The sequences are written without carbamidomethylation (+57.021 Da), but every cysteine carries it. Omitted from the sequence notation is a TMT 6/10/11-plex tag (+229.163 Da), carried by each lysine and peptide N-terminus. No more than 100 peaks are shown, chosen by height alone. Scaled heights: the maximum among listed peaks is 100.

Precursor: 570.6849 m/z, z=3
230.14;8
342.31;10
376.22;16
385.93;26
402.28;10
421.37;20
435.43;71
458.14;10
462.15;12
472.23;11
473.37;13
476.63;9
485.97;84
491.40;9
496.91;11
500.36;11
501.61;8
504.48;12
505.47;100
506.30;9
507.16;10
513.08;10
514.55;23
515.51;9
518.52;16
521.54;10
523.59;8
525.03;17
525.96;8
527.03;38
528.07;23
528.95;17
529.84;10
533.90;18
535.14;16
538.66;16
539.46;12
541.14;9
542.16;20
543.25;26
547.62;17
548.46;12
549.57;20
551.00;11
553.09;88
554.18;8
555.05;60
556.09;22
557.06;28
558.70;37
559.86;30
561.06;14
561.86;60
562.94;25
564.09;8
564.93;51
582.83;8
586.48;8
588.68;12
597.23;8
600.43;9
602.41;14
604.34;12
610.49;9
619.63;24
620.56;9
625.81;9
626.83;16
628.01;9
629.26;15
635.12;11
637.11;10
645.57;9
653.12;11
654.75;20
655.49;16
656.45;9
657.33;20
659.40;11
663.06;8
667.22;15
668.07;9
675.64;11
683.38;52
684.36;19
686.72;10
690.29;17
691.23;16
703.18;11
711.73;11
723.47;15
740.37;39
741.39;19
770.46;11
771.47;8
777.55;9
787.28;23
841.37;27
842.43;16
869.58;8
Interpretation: GSGLLLVTGPLALNR
Estimated probability: 90%
PTMs: only the fixed ones; Elemental formula: C74[13C]4H137N20[15N]O21; Theoretical neutral mass: 1709.0402 Da; Mass error: -4.3 ppm; Share of listed intensity explained: 31%; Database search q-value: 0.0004; Measured neutral mass: 1709.033 Da; Order taken from the database: G1-L5, P10-A12, L13-R15
Peak identities:
402.28  y3
421.37  y8^2+
435.43  b7^2+
485.97  b8^2+
505.47  b9-H2O^2+
527.03  y10^2+
564.93  parent-H2O^3+
657.33  b5
683.38  y6
684.36  y6 13C
740.37  y7
741.39  y7 13C
770.46  b6
841.37  y8
842.43  y8 13C
869.58  b7

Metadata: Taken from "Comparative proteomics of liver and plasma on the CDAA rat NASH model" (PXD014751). Origin (species): Rattus norvegicus. Sample conditions: strain: Han Wistar (RjHan:WI); time: 12 weeks on diet; diet: CDAA and CSAA animals mixed in one TMT plex. Digestion enzyme: trypsin. Instrument: Orbitrap Fusion Lumos; fragmentation: CID. Fragment masses are of low resolution, good to about 0.5 m/z.